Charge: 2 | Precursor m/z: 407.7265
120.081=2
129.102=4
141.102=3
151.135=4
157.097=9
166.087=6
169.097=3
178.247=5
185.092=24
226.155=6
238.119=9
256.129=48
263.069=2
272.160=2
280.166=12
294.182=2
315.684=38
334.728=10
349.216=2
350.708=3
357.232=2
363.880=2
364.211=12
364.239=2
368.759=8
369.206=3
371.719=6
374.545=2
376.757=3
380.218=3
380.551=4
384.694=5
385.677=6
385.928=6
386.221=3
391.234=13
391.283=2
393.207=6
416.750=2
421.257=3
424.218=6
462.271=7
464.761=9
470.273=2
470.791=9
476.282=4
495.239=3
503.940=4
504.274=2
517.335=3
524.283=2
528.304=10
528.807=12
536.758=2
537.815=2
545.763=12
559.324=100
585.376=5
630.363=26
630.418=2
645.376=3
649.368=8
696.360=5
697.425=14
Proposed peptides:
1. SPAPAPKF	0.99
Molecular formula: C39H59N9O10 | Share of listed intensity explained: 61% | Bonds covered: 7 of 7 | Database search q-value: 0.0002
Interpreted peaks:
120.081=2 <immonium F>
129.102=4 <none>
141.102=3 <int PA-CO>
151.135=4 <none>
157.097=9 <a2>
166.087=6 <y1>
169.097=3 <int PA>
178.247=5 <none>
185.092=24 <b2>
226.155=6 <int PK>
238.119=9 <b3-H2O>
256.129=48 <b3>
263.069=2 <none>
272.160=2 <none>
280.166=12 <y5 2+>
294.182=2 <y2>
315.684=38 <y6 2+>
334.728=10 <none>
349.216=2 <none>
350.708=3 <none>
357.232=2 <none>
363.880=2 <none>
364.211=12 <y7 2+>
364.239=2 <none>
368.759=8 <none>
369.206=3 <none>
371.719=6 <none>
374.545=2 <none>
376.757=3 <none>
380.218=3 <none>
380.551=4 <none>
384.694=5 <none>
385.677=6 <none>
385.928=6 <none>
386.221=3 <none>
391.234=13 <y3>
391.283=2 <none>
393.207=6 <none>
416.750=2 <none>
421.257=3 <none>
424.218=6 <b5>
462.271=7 <y4>
464.761=9 <none>
470.273=2 <none>
470.791=9 <none>
476.282=4 <none>
495.239=3 <none>
503.940=4 <none>
504.274=2 <none>
517.335=3 <none>
524.283=2 <none>
528.304=10 <none>
528.807=12 <none>
536.758=2 <none>
537.815=2 <none>
545.763=12 <none>
559.324=100 <y5>
585.376=5 <none>
630.363=26 <y6>
630.418=2 <none>
645.376=3 <none>
649.368=8 <b7>
696.360=5 <none>
697.425=14 <none>

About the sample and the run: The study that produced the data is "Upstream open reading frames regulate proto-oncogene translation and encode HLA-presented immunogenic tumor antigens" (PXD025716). Sample source (organism): Homo sapiens. The sample: material: CD34-enriched hematopoietic progenitor cells from mobilized blood; clinical group: benign (no hematological malignancy); extract: HLA class I peptides (W6/32 immunoaffinity); method: nano-LC-MS/MS, Orbitrap Fusion Lumos, CID, positive. Digestion: none; peptides measured without protease treatment. Fragmentation: CID.